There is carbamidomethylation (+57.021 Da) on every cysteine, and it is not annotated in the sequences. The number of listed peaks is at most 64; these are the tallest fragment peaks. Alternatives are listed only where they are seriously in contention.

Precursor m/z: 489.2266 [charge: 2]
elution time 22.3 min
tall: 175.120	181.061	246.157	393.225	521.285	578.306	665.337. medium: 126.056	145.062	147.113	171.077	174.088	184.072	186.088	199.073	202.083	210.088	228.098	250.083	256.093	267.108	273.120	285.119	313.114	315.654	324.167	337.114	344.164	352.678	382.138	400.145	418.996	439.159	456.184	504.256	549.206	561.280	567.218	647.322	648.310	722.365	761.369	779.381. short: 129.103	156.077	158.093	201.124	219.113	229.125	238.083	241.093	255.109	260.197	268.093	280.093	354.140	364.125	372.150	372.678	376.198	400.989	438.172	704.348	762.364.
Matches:
* [Gln->pyro-Glu]-QSGGSGQFAR	99%
Molecular formula: C40H60N14O15
Precursor mass error: +2.4 ppm
Intensity explained: 84%
Backbone bonds with an ion: 8 of 9
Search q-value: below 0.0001
Protein's organism: Brucella abortus
Fragment annotation: internal SG 145.062 | y_1-NH3 158.093 | a_2 171.077 | y_1 175.120 | b_2-H2O 181.061 | internal SGG-H2O 184.072 | internal GQ 186.088 | b_2 199.073 | internal SGG 202.083 | internal FA 219.113 | a_3 228.098 | b_3-H2O 238.083 | y_2 246.157 | internal SGQ-H2O 255.109 | b_3 256.093 | internal SGQ 273.120 | a_4 285.119 | b_4 313.114 | y_6-H2O++ 324.167 | y_7-H2O++ 352.678 | a_5 372.150 | y_3-NH3 376.198 | b_5-H2O 382.138 | y_3 393.225 | b_5 400.145 | b_6-H2O 439.159 | y_4-NH3 504.256 | y_4 521.285 | y_5-NH3 561.280 | b_7-H2O 567.218 | y_5 578.306 | y_6-H2O 647.322 | y_6-NH3 648.310 | y_6 665.337 | y_7-H2O 704.348 | y_7 722.365 | y_8-H2O 761.369 | y_8 779.381

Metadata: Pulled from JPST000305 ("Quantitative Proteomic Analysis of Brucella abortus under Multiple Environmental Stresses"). The sample derives from Brucella abortus. Sample details: strain: 104-M; material: cells. Enzymatic digestion was performed using trypsin. The measurements were made on Q Exactive.